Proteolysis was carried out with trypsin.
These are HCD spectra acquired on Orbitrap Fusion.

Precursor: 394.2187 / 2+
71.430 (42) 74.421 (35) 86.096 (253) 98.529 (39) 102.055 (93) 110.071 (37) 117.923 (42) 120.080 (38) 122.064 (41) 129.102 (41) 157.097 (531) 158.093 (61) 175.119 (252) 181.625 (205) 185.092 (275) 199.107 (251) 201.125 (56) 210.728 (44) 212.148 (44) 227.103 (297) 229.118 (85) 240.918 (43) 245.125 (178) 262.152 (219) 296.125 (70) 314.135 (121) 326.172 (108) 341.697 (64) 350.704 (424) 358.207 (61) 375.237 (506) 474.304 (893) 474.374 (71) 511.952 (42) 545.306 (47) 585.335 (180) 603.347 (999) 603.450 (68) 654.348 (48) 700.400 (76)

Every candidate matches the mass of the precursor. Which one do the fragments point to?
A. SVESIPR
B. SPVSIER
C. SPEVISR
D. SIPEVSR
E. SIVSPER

Option C, SPEVISR.

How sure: 99%
Ion assignments: 86.096: imm. L/I, 102.055: imm. E, 157.097: a2, 158.093: y1-NH3, 175.119: y1, 185.092: b2, 199.107: int(PE-CO), 201.125: int(IS), 227.103: int(PE), 229.118: int(EV), 245.125: y2-NH3, 262.152: y2, 296.125: b3-H2O, 314.135: b3, 326.172: int(PEV), 341.697: y6-H2O++, 350.704: y6++, 358.207: y3-NH3, 375.237: y3, 474.304: y4, 585.335: y5-H2O, 603.347: y5, 700.400: y6